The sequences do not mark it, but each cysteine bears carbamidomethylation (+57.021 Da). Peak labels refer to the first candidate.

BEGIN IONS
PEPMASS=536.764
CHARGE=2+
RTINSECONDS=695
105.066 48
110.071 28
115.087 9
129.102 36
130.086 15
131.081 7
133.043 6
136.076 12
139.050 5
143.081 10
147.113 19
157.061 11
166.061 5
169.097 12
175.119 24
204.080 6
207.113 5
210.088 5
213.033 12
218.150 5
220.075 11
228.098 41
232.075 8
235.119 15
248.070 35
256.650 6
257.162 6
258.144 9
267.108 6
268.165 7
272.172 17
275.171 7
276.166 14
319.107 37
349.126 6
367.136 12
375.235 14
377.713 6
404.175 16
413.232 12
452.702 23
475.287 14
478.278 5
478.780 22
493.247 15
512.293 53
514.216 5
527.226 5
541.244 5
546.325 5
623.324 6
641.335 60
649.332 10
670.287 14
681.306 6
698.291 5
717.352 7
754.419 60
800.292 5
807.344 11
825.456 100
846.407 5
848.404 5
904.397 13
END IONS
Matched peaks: [(175.119, "y1"), (276.166, "y2"), (375.235, "y3"), (512.293, "y4"), (256.650, "y4^2"), (641.335, "y5"), (754.419, "y6"), (377.713, "y6^2"), (825.456, "y7"), (413.232, "y7^2"), (493.247, "y8^2"), (248.070, "b2"), (319.107, "b3"), (698.291, "b6"), (623.324, "y5-H2O"), (220.075, "a2"), (204.080, "CA-CO internal"), (232.075, "CA internal"), (267.108, "EH internal"), (110.071, "H immonium"), (133.043, "C(cam) immonium")]
Sequence: SCALEHVTR
Confidence in the match: very high, 99%
Modifications: only the fixed ones; Molecular formula: C43H73N15O15S; Share of listed intensity explained: 50%; Protein match: Pleckstrin homology domain-containing family O member 2 (PLEKHO2, Q8TD55); Location: 134-142; Protein's organism: Homo sapiens

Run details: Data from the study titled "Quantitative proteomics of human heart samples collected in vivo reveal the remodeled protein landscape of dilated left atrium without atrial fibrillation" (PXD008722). In terms of species, the sample is from Homo sapiens. The sample: material: right atrium biopsy; clinical group: mitral valve regurgitation; fraction: 9. The proteins underwent trypsin digestion. Acquisition: HCD on Q Exactive.